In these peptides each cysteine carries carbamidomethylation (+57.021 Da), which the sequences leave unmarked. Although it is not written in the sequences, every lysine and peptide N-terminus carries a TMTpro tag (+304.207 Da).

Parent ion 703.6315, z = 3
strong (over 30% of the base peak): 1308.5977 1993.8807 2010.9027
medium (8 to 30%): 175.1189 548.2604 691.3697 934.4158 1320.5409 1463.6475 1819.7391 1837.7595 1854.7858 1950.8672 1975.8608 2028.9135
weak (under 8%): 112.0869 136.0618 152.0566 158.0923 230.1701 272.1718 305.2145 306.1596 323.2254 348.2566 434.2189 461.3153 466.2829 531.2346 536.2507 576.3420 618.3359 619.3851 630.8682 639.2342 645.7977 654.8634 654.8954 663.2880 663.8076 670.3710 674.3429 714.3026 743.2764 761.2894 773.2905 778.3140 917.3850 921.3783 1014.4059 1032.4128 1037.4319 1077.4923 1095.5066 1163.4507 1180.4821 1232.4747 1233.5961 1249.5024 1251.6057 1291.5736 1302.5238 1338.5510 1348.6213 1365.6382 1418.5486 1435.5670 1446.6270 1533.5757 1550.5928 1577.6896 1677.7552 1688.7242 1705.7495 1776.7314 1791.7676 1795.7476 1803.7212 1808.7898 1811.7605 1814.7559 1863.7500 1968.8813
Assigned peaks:
175.1189 → y1+ +R
306.1596 → y2+ +M
434.2189 → y3+ +Q
548.2604 → y4+ +N
663.2880 → y5+ +D
778.3140 → y6+ +D
934.4158 → y7+ +R
1180.4821 → y9+ +MD
461.3153 → b1+ +R
576.3420 → b2+ +D
691.3697 → b3+ +D
1803.7212 → b12+
158.0923 → y1-NH3+
531.2346 → y4-NH3+
761.2894 → y6-NH3+
917.3850 → y7-NH3+
1032.4128 → y8-NH3+
1163.4507 → y9-NH3+
1249.5024 → y10-H3PO4+
1320.5409 → y11-H3PO4+
1435.5670 → y12-H3PO4+
1550.5928 → y13-H3PO4+
674.3429 → b3-NH3+
1077.4923 → b7-H3PO4+
1233.5961 → b8-H3PO4+
1348.6213 → b9-H3PO4+
1463.6475 → b10-H3PO4+
1577.6896 → b11-H3PO4+
1705.7495 → b12-H3PO4+
112.0869 → imm R-NH3
305.2145 → cleaved tag
ID: RDDAS(+79.97)MDRDDNQMR
Est. probability: 0.99
Other possibilities: none found
Modifications: phosphorylation on S5
Elemental formula: C71[13C]7H131N26[15N]2O34PS2
Theoretical neutral mass: 2107.8737 Da
Precursor error: -0.5 ppm
Intensity explained: 25%
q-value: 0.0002
Taxon: Mus musculus
Precursor neutral mass: 2107.873 Da
Residues whose order the peaks leave open: A4-S5, M6-D7

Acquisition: Organism: Mus musculus. Experimental condition: material: chondrocytes; extract: phosphopeptide enriched (Fe-NTA); fraction: 10. Digested with trypsin. Spectra from Orbitrap Fusion Lumos.